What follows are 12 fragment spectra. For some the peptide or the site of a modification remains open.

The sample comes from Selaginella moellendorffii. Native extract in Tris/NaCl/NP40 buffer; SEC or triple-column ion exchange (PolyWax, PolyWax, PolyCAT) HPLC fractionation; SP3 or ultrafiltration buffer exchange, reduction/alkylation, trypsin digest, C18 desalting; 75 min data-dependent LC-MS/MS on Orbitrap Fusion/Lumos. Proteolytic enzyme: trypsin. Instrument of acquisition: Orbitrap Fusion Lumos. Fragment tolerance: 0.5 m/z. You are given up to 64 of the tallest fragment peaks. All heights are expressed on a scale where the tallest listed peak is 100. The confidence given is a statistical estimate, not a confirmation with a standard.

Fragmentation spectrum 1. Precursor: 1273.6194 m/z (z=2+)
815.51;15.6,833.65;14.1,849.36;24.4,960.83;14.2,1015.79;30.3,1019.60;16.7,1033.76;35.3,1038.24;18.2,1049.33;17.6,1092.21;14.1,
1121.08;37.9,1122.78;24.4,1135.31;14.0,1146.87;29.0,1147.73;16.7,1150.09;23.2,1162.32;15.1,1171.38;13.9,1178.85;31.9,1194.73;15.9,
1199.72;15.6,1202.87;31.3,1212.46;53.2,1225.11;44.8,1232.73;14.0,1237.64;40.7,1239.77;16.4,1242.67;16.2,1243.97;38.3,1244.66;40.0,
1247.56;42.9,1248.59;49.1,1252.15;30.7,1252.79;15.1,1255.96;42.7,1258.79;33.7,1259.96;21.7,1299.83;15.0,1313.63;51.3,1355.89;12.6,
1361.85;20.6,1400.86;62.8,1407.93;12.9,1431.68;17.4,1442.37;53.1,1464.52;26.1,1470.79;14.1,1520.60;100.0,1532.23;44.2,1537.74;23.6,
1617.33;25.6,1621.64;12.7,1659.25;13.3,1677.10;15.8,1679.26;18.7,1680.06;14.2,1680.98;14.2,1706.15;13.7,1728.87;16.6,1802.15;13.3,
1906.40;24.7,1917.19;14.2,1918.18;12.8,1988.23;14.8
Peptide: FLALDPAAAYITGQVFNIDGGM[Oxidation]VM[Oxidation]
Estimated probability: 90%
Peak assignments:
- 1400.86: y13
- 1532.23: b15
- 1033.76: b10
- 1015.79: y9 or b10-H2O
- 1146.87: b11
- 1906.40: b18
- 1679.26: b16
- 1147.73: b11 13C
- 1242.67: y11
- 1677.10: y15
- 1299.83: y12

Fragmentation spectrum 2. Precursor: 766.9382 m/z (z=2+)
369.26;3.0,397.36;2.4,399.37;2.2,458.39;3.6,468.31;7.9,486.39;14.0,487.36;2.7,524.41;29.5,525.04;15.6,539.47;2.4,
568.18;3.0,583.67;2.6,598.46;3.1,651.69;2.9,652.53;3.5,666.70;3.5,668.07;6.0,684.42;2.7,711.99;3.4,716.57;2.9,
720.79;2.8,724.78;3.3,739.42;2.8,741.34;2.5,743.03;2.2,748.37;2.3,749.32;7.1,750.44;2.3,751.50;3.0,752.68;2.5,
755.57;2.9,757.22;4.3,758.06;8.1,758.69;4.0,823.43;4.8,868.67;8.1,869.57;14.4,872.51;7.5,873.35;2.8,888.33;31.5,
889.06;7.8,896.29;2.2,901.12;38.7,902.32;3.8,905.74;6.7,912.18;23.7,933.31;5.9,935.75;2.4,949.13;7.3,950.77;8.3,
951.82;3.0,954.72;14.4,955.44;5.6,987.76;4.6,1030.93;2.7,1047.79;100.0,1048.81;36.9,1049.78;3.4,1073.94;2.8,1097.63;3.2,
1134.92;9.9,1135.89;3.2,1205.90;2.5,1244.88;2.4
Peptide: VVEASPPSPAPIVAAK
Estimated probability: 90%
Peak assignments:
- 1047.79: y11
- 1048.81: y11 13C
- 524.41: y11²⁺
- 486.39: b5
- 1134.92: y12
- 950.77: y10
- 758.06: precursor-H2O²⁺
- 468.31: b5-H2O
- 458.39: a5
- 1135.89: y12 13C
- 598.46: y6
- 951.82: y10 13C
- 487.36: b5 13C
- 1205.90: y13
- 1244.88: b13
- 935.75: b10
- 399.37: b4

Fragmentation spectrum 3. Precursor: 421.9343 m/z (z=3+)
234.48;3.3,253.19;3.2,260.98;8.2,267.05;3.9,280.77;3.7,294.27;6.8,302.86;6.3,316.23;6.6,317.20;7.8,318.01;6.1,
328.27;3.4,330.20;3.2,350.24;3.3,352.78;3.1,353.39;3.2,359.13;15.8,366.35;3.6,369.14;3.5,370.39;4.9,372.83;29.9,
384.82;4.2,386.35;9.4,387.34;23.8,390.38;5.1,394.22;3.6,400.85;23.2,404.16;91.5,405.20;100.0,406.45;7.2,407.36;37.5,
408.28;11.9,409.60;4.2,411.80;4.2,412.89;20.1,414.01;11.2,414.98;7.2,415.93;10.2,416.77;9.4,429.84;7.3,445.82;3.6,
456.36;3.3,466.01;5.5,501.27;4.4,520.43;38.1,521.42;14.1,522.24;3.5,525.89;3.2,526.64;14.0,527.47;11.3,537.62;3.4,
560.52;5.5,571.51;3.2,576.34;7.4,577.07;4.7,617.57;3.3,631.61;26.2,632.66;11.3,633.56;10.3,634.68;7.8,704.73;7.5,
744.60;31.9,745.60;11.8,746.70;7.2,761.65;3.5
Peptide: LVHPLALLLM[Oxidation]K
Estimated probability: 99%
Peak assignments:
- 520.43: y4
- 407.36: y3
- 744.60: b7
- 372.83: b7²⁺
- 631.61: b6
- 521.42: y4 13C
- 526.64: y9²⁺
- 408.28: y3 13C
- 745.60: b7 13C
- 632.66: b6 13C
- 260.98: y4²⁺
- 294.27: y2
- 560.52: b5
- 280.77: b5²⁺
- 350.24: b3

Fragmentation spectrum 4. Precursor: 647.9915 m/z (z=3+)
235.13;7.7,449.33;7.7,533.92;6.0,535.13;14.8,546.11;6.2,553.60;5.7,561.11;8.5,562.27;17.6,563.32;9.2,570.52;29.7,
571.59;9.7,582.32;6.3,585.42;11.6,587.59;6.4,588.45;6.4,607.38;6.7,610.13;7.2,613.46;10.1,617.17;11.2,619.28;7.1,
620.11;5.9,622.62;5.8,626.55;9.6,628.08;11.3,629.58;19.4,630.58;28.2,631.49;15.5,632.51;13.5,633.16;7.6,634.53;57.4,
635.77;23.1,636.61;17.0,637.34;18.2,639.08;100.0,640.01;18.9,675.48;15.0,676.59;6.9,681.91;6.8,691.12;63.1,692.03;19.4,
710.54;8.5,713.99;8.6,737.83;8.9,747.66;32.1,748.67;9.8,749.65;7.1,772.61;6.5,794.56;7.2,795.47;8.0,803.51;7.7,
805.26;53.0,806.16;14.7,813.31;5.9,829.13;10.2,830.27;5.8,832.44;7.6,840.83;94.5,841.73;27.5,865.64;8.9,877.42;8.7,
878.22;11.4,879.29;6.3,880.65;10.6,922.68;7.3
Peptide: DFADLLQAPHTDAEAISK
Estimated probability: 90%
Peak assignments:
- 840.83: y16²⁺
- 691.12: y13²⁺
- 634.53: y12²⁺
- 805.26: y15²⁺
- 747.66: y14²⁺
- 570.52: y11²⁺
- 562.27: b5
- 675.48: b6
- 535.13: y10²⁺
- 803.51: b7
- 235.13: a2
- 449.33: b4
- 676.59: b6 13C

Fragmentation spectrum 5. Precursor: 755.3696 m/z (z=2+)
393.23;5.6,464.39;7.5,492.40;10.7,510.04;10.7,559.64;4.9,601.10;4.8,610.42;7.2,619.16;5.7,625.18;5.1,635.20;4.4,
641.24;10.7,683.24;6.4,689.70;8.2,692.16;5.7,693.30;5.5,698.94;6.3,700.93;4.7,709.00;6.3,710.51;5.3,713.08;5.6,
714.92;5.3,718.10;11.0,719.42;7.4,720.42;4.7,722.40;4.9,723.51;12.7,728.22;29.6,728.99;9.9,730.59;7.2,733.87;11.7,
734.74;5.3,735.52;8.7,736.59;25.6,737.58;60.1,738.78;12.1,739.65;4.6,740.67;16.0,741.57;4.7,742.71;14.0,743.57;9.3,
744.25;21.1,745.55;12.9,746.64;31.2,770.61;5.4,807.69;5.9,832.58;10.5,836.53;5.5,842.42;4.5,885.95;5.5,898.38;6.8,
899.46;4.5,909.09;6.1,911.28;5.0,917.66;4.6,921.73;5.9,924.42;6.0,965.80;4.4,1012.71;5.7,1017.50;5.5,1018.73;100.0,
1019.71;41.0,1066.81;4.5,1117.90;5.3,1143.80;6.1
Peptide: GGDYVPDFDKLQR
Estimated probability: 80%
Peak assignments:
- 1018.73: y8
- 1019.71: y8 13C
- 746.64: precursor-H2O²⁺
- 718.10: y12-H2O²⁺
- 641.24: y5-H2O or y10²⁺
- 492.40: b5
- 510.04: y8²⁺
- 393.23: b4

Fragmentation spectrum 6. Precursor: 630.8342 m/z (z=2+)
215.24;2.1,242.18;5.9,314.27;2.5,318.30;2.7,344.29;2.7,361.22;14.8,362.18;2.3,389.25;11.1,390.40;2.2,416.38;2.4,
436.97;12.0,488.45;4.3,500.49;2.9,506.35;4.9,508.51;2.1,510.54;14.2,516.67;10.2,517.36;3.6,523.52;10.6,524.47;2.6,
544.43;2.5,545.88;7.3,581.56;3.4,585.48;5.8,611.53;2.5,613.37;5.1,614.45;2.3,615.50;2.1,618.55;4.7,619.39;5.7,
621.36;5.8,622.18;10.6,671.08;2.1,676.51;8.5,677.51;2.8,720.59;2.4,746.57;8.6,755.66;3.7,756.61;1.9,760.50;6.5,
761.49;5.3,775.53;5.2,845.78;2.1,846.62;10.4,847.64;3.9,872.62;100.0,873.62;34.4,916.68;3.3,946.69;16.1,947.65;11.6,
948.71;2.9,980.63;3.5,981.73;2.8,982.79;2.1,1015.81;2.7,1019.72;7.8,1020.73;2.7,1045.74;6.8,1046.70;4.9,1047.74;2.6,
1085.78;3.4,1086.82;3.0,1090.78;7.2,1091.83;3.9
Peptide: VAAFPVGIDSER
Estimated probability: 99%
Peak assignments:
- 872.62: y8
- 873.62: y8 13C
- 361.22: a4
- 510.54: y9²⁺
- 436.97: y8²⁺
- 389.25: b4
- 622.18: precursor-H2O²⁺
- 676.51: y6
- 1019.72: y9
- 1090.78: y10
- 242.18: b3
- 585.48: b6
- 619.39: y5
- 775.53: y7
- 506.35: y4
- 1091.83: y10 13C
- 755.66: b8
- 677.51: y6 13C
- 1020.73: y9 13C
- 390.40: b4 13C
- 756.61: b8 13C

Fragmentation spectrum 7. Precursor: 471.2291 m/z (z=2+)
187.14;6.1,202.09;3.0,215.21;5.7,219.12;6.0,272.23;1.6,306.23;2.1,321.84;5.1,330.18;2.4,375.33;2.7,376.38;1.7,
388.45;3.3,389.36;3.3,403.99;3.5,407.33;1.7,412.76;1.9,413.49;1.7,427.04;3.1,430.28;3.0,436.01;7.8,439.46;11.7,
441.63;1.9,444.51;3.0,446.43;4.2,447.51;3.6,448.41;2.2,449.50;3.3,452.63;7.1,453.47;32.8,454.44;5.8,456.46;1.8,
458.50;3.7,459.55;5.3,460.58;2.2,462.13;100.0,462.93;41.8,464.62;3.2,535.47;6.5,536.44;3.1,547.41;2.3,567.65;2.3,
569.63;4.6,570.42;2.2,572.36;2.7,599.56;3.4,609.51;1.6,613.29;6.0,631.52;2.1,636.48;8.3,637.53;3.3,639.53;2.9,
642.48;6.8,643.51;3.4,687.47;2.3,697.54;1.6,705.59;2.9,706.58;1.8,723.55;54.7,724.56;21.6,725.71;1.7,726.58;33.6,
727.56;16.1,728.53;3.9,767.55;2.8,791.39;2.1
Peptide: AM[Oxidation]STFNVR
Estimated probability: 99%
Peak assignments:
- 462.13: precursor-H2O²⁺
- 723.55: y6
- 724.56: y6 13C
- 636.48: y5
- 535.47: y4
- 219.12: b2
- 637.53: y5 13C
- 389.36: b4-H2O
- 388.45: y3
- 767.55: b7
- 306.23: b3
- 407.33: b4

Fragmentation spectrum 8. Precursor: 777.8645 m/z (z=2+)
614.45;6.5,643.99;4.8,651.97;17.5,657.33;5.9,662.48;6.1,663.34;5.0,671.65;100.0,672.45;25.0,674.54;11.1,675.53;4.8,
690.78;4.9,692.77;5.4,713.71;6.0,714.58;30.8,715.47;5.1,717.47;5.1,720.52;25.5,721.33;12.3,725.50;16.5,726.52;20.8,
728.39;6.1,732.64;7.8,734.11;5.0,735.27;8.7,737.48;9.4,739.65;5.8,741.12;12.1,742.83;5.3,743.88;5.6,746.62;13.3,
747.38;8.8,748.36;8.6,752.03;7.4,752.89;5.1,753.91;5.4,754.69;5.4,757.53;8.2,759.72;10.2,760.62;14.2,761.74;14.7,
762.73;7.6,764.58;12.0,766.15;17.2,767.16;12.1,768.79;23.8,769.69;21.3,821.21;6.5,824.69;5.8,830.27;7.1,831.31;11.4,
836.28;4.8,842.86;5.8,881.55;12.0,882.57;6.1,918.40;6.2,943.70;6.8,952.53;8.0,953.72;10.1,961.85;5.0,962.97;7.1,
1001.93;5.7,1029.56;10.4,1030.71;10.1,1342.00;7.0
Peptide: VNPEYAGVYGGDGTR
Estimated probability: 90%
Peak assignments:
- 671.65: y13²⁺
- 714.58: b7-NH3
- 725.50: y7
- 881.55: y9
- 674.54: b6
- 952.53: y10
- 882.57: y9 13C
- 657.33: b6-NH3
- 715.47: b7-NH3 13C
- 675.53: b6 13C

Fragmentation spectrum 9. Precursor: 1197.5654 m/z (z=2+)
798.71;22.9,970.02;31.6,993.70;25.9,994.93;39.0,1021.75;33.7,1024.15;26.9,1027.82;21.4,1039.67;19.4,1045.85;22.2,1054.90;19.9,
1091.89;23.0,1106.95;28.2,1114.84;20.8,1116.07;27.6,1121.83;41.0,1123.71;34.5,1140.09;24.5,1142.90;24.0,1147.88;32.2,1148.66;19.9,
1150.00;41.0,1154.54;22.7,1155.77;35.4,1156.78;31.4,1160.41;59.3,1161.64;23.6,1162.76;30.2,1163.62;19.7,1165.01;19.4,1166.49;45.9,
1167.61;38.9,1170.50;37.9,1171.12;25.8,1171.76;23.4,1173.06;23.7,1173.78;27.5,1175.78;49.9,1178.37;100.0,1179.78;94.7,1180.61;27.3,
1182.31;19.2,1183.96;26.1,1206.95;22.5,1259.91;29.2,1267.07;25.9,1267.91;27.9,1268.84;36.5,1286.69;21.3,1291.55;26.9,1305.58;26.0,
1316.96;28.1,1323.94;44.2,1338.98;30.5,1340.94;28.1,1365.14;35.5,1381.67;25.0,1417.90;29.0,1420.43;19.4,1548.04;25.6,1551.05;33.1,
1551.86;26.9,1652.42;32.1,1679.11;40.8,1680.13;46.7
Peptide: LTDSAVQEGETLEAETM[Oxidation]LPSEK
Estimated probability: 60%
Peak assignments:
- 1680.13: y15
- 1365.14: y12
- 1021.75: y9
- 1551.05: y14
- 1551.86: y14 13C
- 1114.84: b11-NH3

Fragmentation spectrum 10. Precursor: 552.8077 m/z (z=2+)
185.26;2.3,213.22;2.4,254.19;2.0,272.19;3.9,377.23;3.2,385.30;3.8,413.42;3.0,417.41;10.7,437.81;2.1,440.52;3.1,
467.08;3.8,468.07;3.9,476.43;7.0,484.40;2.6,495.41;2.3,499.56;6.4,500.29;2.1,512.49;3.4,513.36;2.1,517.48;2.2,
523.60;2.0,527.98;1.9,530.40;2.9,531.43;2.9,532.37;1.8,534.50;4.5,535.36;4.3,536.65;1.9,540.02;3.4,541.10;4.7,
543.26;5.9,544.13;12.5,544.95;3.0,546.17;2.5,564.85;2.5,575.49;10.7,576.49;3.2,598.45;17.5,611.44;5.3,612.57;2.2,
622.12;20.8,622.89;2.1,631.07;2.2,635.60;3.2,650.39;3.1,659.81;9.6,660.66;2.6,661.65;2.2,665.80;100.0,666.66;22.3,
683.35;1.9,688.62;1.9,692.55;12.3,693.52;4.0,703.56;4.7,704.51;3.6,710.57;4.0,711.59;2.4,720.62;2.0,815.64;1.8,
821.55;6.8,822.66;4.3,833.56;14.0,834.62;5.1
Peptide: LGLEGSYIPR
Estimated probability: 90%
Peak assignments:
- 833.56: b8
- 544.13: precursor-H2O²⁺
- 692.55: y6
- 821.55: y7
- 834.62: b8 13C
- 822.66: y7 13C
- 693.52: y6 13C
- 272.19: y2
- 635.60: y5
- 413.42: b4
- 531.43: y4-NH3
- 530.40: y4-H2O

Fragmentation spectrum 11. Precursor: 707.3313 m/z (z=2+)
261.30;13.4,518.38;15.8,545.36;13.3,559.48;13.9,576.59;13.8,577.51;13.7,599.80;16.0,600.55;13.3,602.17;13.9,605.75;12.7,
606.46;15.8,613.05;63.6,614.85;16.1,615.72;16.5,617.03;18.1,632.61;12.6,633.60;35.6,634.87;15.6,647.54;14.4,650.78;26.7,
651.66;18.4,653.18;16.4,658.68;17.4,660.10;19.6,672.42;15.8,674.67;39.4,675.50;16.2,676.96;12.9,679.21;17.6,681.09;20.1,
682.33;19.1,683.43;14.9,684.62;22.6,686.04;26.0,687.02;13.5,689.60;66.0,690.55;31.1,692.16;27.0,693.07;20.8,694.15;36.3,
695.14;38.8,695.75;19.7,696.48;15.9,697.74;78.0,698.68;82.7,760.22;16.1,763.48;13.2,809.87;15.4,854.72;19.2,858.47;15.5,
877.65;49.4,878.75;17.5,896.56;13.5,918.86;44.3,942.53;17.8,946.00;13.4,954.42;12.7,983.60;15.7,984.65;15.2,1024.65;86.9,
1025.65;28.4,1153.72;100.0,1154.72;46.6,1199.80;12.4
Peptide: IFEFDDETIER
Estimated probability: 99%
Peak assignments:
- 1153.72: y9
- 1024.65: y8
- 698.68: precursor-H2O²⁺
- 877.65: y7
- 1154.72: y9 13C
- 1025.65: y8 13C
- 878.75: y7 13C
- 518.38: y4
- 647.54: y5
- 896.56: b7
- 261.30: b2

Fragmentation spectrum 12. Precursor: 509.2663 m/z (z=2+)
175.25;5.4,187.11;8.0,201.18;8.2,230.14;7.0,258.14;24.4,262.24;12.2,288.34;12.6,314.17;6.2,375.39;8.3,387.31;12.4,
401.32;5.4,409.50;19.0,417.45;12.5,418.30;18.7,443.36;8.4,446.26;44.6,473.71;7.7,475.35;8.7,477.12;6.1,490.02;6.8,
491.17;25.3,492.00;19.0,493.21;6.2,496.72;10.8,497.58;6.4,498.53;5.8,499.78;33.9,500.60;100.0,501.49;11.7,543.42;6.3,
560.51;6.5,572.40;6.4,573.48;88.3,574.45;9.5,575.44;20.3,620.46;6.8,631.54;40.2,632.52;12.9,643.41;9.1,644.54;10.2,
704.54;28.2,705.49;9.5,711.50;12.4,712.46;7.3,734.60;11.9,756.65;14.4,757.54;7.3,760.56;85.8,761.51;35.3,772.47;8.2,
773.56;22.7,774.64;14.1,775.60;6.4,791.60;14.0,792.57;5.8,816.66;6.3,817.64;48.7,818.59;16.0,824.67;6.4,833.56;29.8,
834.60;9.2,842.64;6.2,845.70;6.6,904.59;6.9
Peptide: AELEEAISR
Estimated probability: 99%
Peak assignments:
- 500.60: precursor-H2O²⁺
- 817.64: y7
- 446.26: y4
- 704.54: y6
- 575.44: y5
- 409.50: y7²⁺
- 818.59: y7 13C
- 756.65: b7
- 288.34: y5²⁺
- 262.24: y2
- 705.49: y6 13C
- 643.41: b6
- 443.36: b4
- 375.39: y3
- 201.18: b2
- 757.54: b7 13C
- 572.40: b5
- 175.25: y1